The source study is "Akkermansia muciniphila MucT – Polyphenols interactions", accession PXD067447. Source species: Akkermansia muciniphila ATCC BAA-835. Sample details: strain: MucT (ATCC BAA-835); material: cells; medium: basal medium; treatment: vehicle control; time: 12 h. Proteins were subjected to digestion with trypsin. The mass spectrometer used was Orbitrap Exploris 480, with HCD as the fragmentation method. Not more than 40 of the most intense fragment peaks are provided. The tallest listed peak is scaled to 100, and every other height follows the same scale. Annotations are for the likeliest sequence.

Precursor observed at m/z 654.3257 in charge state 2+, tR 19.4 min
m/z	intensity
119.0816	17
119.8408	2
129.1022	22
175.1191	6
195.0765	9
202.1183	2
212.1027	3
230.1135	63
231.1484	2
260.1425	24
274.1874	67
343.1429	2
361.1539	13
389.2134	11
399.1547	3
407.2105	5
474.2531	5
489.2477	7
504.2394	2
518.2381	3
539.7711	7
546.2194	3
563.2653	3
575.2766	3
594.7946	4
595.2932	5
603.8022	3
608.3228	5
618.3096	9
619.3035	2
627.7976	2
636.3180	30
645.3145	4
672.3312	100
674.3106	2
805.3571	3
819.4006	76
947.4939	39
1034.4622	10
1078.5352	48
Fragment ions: 175.1191 y1 +R; 274.1874 y2 +V; 389.2134 y3 +D; 504.2394 y4 +D; 575.2766 y5 +A; 672.3312 y6 +P; 819.4006 y7 +F; 947.4939 y8 +K; 474.2531 y8²⁺; 1078.5352 y9 +M; 539.7711 y9²⁺; 603.8022 y10²⁺ +Q; 230.1135 b2 +TQ; 361.1539 b3 +M; 489.2477 b4 +K; 636.3180 b5 +F; 1034.4622 b9; 594.7946 y10-H2O²⁺; 595.2932 y10-NH3²⁺; 212.1027 b2-H2O; 343.1429 b3-H2O; 618.3096 b5-H2O; 202.1183 a2; 608.3228 a5; 645.3145 prec-H2O²⁺; 260.1425 int MK; 407.2105 int MKF
Top candidate: TQMKFPADDVR
How sure: 0.99
Modified residues: none; Precursor mass error: +2.2 ppm; Explained intensity: 88%; Backbone bonds with an ion: 10 of 10; Protein: beta-N-acetylhexosaminidase (Amuc_1032, B2UQX3); Residues: 378-388; Neutral mass: 1306.637 Da; Order not shown by the fragments: none